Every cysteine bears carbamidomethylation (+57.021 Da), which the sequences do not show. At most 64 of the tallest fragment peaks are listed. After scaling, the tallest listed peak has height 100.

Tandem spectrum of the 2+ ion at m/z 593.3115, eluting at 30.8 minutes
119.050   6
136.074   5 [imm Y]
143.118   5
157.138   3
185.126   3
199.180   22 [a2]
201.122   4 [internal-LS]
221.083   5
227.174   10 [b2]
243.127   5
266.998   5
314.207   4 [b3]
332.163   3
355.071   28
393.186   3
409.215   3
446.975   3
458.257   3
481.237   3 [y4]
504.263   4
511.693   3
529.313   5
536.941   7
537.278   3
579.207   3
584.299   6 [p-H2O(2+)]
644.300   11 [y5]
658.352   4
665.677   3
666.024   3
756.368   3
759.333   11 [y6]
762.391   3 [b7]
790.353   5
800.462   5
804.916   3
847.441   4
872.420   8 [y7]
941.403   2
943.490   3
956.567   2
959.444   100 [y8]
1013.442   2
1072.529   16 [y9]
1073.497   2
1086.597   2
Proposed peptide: ILSLDYGNYK, 0.99
PTMs: none; Precursor error: +0.6 ppm; Bonds covered: 7 of 9; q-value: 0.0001; Measured neutral mass: 1184.608 Da; Order taken from the database: N8-K10

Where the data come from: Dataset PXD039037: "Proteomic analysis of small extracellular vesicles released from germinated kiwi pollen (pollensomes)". The biological material was derived from Actinidia chinensis. EVs pelleted by ultracentrifugation (100000 g) from germination medium, lysed in RIPA, S-trap trypsin digestion, RP-HPLC (C18 microflow) on TripleTOF 6600+, data-dependent acquisition (Top 30). Sample conditions: material: extracellular vesicles from pollen; treatment: germinated pollen; medium: germination medium (10% sucrose, boric acid, calcium nitrate). Digested with trypsin. Analysis was carried out on TripleTOF 6600.